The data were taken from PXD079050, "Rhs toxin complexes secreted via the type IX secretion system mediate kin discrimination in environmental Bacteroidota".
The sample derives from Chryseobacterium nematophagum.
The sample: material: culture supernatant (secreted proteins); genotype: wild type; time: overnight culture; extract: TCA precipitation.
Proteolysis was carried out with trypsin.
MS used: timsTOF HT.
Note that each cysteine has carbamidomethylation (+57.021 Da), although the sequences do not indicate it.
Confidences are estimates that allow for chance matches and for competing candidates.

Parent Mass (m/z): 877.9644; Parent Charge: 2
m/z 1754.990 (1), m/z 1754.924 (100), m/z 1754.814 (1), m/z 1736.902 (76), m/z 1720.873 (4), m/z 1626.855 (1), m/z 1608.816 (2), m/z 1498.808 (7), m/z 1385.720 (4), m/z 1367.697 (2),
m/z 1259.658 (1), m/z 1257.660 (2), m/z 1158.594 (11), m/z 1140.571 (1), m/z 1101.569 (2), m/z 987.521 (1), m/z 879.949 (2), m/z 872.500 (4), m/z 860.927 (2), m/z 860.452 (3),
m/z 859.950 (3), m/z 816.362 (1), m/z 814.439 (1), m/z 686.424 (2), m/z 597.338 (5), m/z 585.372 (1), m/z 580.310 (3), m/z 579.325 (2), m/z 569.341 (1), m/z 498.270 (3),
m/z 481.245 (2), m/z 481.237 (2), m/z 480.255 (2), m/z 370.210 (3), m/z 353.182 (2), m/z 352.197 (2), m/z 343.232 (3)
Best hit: QQIQVGNDWTNKPVK, 99%
Monoisotopic mass: 1753.9111 Da | Precursor mass error: +1.8 ppm | Intensity explained: 64% | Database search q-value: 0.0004 | Specificity: one end was not made by the enzyme
Peak labels: [(343.232, "y3"), (585.372, "y5"), (686.424, "y6"), (872.500, "y7"), (987.521, "y8"), (1101.569, "y9"), (1158.594, "y10"), (1257.660, "y11"), (1385.720, "y12"), (1498.808, "y13"), (1626.855, "y14"), (370.210, "b3"), (498.270, "b4"), (597.338, "b5"), (1608.816, "b14"), (1140.571, "y10-H2O"), (1367.697, "y12-H2O"), (352.197, "b3-H2O"), (353.182, "b3-NH3"), (480.255, "b4-H2O"), (481.237, "b4-NH3"), (579.325, "b5-H2O"), (580.310, "b5-NH3"), (569.341, "a5"), (1754.924, "prec")]